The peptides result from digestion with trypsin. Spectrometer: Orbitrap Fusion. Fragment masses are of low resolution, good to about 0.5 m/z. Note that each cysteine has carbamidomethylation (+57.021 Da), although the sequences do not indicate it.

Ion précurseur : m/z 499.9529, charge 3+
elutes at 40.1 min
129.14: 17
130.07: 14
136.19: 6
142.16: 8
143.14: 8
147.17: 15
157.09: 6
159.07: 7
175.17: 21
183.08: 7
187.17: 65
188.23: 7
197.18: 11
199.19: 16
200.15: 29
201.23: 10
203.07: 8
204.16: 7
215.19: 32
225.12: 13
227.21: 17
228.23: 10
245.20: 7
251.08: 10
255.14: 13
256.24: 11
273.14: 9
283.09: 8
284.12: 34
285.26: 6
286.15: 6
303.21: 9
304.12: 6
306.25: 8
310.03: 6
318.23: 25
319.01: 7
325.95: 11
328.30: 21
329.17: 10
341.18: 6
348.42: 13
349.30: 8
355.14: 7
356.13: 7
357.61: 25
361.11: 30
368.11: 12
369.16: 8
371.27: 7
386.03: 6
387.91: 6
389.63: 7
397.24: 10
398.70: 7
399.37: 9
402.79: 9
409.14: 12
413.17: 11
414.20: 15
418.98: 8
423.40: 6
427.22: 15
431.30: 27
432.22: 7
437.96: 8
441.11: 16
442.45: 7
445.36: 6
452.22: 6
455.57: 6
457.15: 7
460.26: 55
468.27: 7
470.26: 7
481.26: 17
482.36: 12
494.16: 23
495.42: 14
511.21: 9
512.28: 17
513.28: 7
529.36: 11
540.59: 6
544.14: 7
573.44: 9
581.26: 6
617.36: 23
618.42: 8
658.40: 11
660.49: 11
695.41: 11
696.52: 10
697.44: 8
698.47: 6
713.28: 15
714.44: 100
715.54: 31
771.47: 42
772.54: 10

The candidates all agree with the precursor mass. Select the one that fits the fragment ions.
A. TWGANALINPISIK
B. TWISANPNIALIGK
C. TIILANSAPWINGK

Candidate C. How many b and y ions match? 4 for A, 8 for B and 15 for C.

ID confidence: 99%
Peaks accounted for: y1+ +K (147.17), y3+ +NG (318.23), y4+ +I (431.30), y5+ +W (617.36), y6+ +P (714.44), y10++ (529.36), b2+ +TI (215.19), b3+ +I (328.30), y1-H2O+ (129.14), b2-H2O+ (197.18), b7-H2O+ (695.41), a2+ (187.17), imm. W (159.07), y4+ M+1 (432.22), y5+ M+1 (618.42), y6+ M+1 (715.54)